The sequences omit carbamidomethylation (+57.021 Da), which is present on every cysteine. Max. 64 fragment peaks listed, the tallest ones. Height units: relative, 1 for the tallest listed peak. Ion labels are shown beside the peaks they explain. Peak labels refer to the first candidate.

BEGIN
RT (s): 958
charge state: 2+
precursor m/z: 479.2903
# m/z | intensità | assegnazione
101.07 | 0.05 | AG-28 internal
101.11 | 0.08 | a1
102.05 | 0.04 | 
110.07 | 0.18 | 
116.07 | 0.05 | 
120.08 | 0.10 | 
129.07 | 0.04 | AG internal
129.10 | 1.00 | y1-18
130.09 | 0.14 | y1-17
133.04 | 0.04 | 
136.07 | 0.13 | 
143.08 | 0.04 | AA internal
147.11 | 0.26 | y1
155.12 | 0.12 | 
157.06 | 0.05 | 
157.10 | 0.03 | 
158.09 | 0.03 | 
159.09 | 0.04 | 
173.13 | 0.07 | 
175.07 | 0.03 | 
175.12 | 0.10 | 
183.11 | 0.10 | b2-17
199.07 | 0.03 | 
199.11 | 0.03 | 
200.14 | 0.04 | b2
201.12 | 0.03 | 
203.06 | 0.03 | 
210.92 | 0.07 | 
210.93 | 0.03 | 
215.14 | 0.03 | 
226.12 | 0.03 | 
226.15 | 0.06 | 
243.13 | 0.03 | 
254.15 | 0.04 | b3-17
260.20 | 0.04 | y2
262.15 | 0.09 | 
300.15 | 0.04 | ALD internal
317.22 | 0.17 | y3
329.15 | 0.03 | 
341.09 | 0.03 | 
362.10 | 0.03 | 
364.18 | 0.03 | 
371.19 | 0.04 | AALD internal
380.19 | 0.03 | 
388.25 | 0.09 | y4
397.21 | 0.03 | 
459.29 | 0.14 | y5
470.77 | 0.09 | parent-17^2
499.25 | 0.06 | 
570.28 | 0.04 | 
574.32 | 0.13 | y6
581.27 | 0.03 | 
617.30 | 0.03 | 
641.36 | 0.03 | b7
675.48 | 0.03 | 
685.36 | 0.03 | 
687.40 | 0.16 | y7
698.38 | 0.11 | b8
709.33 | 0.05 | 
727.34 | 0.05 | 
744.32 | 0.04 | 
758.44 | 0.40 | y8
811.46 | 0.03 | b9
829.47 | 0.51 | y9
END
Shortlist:
1) KAALDAAGLK, 0.99
Formula: C42H76N12O13 | Monoisotopic mass: 956.5655 Da | Error: +0.6 ppm | Backbone bonds with an ion: 9 of 9 | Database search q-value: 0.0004 | Neutral mass: 956.566 Da | Residues whose order the peaks leave open: none

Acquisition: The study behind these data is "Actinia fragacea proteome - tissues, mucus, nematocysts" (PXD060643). organism=Actinia fragacea. The digestion used trypsin. Analysis was carried out on Q Exactive HF.